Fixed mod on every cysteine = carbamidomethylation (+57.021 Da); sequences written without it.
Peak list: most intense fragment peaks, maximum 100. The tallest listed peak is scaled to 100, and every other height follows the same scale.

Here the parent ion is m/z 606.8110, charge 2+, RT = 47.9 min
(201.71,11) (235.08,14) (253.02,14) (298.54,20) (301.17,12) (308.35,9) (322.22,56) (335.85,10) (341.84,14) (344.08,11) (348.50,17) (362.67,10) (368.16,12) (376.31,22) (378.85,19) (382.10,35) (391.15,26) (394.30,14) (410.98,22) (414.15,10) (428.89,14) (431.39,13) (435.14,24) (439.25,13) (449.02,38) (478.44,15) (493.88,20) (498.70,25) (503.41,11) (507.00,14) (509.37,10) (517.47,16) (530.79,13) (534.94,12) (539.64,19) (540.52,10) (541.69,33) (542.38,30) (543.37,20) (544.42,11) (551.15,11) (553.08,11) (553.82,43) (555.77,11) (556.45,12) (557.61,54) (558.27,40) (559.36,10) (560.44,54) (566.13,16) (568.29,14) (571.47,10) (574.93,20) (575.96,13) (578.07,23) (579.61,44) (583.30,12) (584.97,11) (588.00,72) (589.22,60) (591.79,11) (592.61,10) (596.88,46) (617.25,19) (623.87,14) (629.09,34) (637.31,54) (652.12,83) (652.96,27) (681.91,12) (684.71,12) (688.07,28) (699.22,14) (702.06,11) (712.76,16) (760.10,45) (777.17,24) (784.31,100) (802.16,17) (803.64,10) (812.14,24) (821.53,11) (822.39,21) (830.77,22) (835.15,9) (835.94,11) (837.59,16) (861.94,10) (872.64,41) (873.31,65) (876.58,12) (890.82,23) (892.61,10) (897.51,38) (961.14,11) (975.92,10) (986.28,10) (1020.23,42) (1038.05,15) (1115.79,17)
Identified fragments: 322.22 y2, 435.14 y3, 566.13 y4, 637.31 y5, 784.31 y6, 897.51 y7, 542.38 y9^2+, 558.27 b5-H2O, 559.36 b5-H2O M+1
First choice: ESVLM[Oxidation]AMIFR
ID confidence: confident, 99%
Elemental formula: C53H89N13O15S2; Calculated monoisotopic mass: 1211.6043 Da; Mass error: +2.6 ppm; Share of listed intensity explained: 16%; Bond coverage: 7 of 9; Species: Akkermansia muciniphila; Neutral mass: 1211.607 Da; Order not fixed by the main ion series: S2-V3, F9-R10

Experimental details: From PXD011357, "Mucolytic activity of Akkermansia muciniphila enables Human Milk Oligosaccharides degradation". The material is from Akkermansia muciniphila ATCC BAA-835. Digested with trypsin. Setup: LTQ Orbitrap, CID. Fragment masses are of low resolution, good to about 0.5 m/z.